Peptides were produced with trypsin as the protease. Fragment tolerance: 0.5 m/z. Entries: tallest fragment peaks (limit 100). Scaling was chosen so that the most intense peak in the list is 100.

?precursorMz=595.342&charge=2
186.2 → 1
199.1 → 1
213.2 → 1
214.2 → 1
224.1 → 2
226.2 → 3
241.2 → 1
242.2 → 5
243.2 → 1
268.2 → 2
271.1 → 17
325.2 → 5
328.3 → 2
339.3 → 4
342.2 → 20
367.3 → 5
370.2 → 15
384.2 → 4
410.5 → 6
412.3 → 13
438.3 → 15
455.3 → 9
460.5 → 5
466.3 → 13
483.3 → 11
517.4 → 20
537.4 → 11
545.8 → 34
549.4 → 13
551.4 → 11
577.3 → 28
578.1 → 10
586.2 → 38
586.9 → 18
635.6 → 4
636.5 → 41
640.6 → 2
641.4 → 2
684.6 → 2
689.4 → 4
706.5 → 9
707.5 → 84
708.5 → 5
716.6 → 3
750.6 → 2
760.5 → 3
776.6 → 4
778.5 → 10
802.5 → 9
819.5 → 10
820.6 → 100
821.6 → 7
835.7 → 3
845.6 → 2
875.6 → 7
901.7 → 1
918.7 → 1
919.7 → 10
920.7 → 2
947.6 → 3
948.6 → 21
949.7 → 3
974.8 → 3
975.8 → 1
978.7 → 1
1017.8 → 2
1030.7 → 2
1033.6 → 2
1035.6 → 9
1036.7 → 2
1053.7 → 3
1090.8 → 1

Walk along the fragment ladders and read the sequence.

With m/z 595.342 and charge 2+, the precursor has a neutral mass of 1188.669 Da.

Beginning at water plus a proton (19.018), read the y ions from the C-terminus:
y? 242.2: +223.2 = a gap (residues unknown)
y? 412.3: +170.1 = a gap, perhaps A + V, or G + L/I
y? 549.4: +137.1 = H
y? 636.5: +87.1 = S
y? 707.5: +71.0 = A
y? 820.6: +113.1 = L/I
y? 919.7: +99.1 = V
Between the last y ion and the whole peptide (MH+): 270.0 = a gap, perhaps N + R

b ions: N-terminus first, starting mass one proton (1.007):
b? 271.1: +270.1 = a gap, perhaps N + R
b? 370.2: +99.1 = V
b? 483.3: +113.1 = L/I
b? 778.5: +295.2 = a gap (residues unknown)
b? 835.7: +57.2 = G
b? 948.6: +112.9 = L/I
b? 1035.6: +87.0 = S
(MH+ - H2O) less the final b ion: 136.1 = a gap (residues unknown)

That gives <gap 270.1>VLASHGLS<gap 136.1>; these steps do not settle the rest. Leu and Ile weigh the same, so both are written L.

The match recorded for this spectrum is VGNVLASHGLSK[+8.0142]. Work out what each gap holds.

Gap 270.1 -> VGN (270.133)
Gap 136.1 -> K[+8.0142] (136.109)
Its calculated mass is 1188.671 Da, and the precursor gives 1188.669.

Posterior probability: 0.99
Labelled peaks: 820.6 = y8; 707.5 = y7; 636.5 = y6; 586.2 = precursor-H2O++; 545.8 = y11++; 948.6 = b10; 517.4 = y10++; 342.2 = a4; 271.1 = b3; 370.2 = b4; 412.3 = y4; 549.4 = y5; 466.3 = b5-NH3; 483.3 = b5; 537.4 = b6-NH3; 919.7 = y9; 778.5 = b8; 1035.6 = b11; 802.5 = y8-H2O; 455.3 = a5; 821.6 = y8 isotope; 708.5 = y7 isotope; 242.2 = y2; 460.5 = y9++; 689.4 = y7-H2O; 835.7 = b9; 760.5 = b8-H2O; 949.7 = b10 isotope; 750.6 = a8; 1036.7 = b11 isotope; 901.7 = y9-H2O